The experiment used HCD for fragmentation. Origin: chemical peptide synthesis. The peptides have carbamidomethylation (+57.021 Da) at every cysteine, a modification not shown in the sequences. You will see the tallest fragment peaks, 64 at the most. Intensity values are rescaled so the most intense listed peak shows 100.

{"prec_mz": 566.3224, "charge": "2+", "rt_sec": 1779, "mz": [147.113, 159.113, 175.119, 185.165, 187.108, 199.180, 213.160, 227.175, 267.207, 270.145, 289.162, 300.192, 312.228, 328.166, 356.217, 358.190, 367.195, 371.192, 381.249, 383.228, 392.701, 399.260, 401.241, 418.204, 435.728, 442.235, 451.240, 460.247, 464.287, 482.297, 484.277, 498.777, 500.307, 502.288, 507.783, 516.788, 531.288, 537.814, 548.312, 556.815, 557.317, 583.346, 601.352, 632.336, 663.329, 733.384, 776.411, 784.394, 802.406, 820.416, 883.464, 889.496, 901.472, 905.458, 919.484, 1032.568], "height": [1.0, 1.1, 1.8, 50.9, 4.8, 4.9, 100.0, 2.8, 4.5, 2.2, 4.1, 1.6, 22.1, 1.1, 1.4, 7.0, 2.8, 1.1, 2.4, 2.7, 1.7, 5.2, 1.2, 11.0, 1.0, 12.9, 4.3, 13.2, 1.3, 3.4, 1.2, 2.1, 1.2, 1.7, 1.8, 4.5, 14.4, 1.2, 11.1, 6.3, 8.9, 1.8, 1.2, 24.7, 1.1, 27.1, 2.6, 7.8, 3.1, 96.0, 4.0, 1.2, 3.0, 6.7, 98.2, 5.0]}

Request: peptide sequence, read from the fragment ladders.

Neutral mass 1130.630 Da (precursor m/z 566.3224, 2+).

We read the y series from the C-terminus, starting from water plus a proton (19.018):
y1 175.119: +156.101 = R
y2 289.162: +114.043 = N
y3 418.204: +129.042 = E
y4 531.288: +113.084 = L/I
y5 632.336: +101.048 = T
y6 733.384: +101.048 = T
y7 820.416: +87.032 = S
y8 919.484: +99.068 = V
y9 1032.568: +113.084 = L/I
How far from the last y ion to MH+? 99.07 = V

b series (read from the N-terminus; start 1.007, a proton):
b2 213.160: +212.153 = a gap, perhaps L/I + V
b3 312.228: +99.068 = V
b4 399.260: +87.032 = S
b5 500.307: +101.047 = T
b6 601.352: +101.045 = T

The peptide that matches is VLVSTTLENR, with a calculated mass of 1130.630 Da. Note that the steps do not separate L from I.

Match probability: 99%
Fragment assignments:
159.113 → internal-VS-CO
175.119 → y_1
185.165 → a_2
187.108 → internal-VS
213.160 → b_2
289.162 → y_2
300.192 → internal-LVS
312.228 → b_3
358.190 → y_6-H2O^2
367.195 → y_6^2
381.249 → b_4-H2O
399.260 → b_4
401.241 → internal-LVST
418.204 → y_3
451.240 → y_8-H2O^2
460.247 → y_8^2
482.297 → b_5-H2O
500.307 → b_5
507.783 → y_9-H2O^2
516.788 → y_9^2
531.288 → y_4
557.317 → precursor-H2O^2
583.346 → b_6-H2O
601.352 → b_6
632.336 → y_5
733.384 → y_6
802.406 → y_7-H2O
820.416 → y_7
901.472 → y_8-H2O
919.484 → y_8
1032.568 → y_9